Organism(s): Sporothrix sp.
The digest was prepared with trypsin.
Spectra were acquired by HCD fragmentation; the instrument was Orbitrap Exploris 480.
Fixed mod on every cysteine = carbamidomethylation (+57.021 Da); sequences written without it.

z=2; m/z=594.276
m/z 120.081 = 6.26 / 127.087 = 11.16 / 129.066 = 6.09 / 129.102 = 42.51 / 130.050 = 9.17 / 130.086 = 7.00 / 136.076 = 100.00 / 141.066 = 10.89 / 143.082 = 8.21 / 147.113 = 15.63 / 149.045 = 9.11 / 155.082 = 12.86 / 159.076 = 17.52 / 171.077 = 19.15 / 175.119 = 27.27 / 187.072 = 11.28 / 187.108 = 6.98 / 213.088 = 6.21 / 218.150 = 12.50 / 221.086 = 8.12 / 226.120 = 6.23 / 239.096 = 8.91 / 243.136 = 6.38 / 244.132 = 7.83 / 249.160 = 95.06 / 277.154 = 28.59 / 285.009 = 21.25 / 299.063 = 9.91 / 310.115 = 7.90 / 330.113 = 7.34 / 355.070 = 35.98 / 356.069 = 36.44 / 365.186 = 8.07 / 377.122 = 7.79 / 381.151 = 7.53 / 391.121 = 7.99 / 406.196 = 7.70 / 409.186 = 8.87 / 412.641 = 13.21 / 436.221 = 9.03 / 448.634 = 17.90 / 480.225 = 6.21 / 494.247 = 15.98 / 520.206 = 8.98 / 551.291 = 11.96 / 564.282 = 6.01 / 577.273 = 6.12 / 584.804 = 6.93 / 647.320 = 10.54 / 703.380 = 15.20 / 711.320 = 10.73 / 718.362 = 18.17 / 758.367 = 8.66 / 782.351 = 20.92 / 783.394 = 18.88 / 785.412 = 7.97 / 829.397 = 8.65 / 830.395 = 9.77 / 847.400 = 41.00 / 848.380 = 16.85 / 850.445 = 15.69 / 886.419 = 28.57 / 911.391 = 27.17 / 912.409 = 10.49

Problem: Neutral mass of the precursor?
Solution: 1186.537 Da, which is the difference m/z − 1.00728 multiplied by 2.

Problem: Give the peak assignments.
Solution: 147.113 (y1); 218.150 (y2); 365.186 (y3); 436.221 (y4); 564.282 (y5); 711.320 (y6); 782.351 (y7); 911.391 (y8); 277.154 (b2); 406.196 (b3); 129.102 (y1-H2O); 130.086 (y1-NH3); 647.320 (y6-CH4SO); 847.400 (y8-CH4SO); 249.160 (a2); 136.076 (immonium Y)

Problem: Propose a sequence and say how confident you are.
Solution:
1. YLEAM(+15.99)QAM(+15.99)AK 0.99

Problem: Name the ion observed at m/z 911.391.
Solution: m/z 911.391 is due to y8, that is, the last 8 residues (EAMQAMAK), charge 1+.

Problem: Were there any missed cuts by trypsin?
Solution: None present.

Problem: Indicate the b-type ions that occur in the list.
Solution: b2 and b3.